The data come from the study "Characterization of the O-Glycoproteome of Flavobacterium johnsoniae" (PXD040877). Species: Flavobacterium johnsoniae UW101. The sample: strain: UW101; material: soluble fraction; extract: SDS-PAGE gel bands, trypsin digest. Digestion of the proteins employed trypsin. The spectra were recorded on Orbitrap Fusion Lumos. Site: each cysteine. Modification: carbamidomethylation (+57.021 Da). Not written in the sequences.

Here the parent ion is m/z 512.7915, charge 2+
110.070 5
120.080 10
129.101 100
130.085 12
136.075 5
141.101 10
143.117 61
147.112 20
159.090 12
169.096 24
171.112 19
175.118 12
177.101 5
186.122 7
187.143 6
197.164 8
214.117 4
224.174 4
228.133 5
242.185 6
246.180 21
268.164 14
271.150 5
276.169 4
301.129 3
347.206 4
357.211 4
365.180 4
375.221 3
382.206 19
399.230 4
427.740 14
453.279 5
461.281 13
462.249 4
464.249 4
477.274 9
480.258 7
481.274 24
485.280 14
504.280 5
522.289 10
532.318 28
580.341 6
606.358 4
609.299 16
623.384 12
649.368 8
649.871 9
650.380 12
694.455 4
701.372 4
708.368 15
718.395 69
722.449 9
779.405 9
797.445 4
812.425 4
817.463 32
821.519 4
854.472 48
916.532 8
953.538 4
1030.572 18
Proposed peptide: AVGFKFEVK
Posterior probability: 0.99
Mods: none
Monoisotopic mass: 1023.5753 Da
Error: -6.7 ppm
Bond coverage: 8 of 8
Source protein: Uncharacterized protein (Fjoh_5040, A5F9T6)
Position in protein: 76-84
Annotation: 147.112: y1; 246.180: y2; 375.221: y3; 522.289: y4; 650.380: y5; 797.445: y6; 399.230: y6^2+; 854.472: y7; 427.740: y7^2+; 953.538: y8; 477.274: y8^2+; 171.112: b2; 228.133: b3; 779.405: b7; 129.101: y1-H2O; 130.085: y1-NH3; 357.211: y3-H2O; 485.280: b5-H2O; 143.117: a2; 504.280: parent-NH3^2+; 480.258: int GFKF; 120.080: Imm-F
Probably mixed in: KIPAVNVVWATGKR/3 at m/z 513.64, with 175.118: y1; 242.185: b2; 461.281: y4; 532.318: y5; 623.384: b6; 718.395: y6; 722.449: b7; 817.463: y7; 821.519: b8; 916.532: y8; 1030.572: y9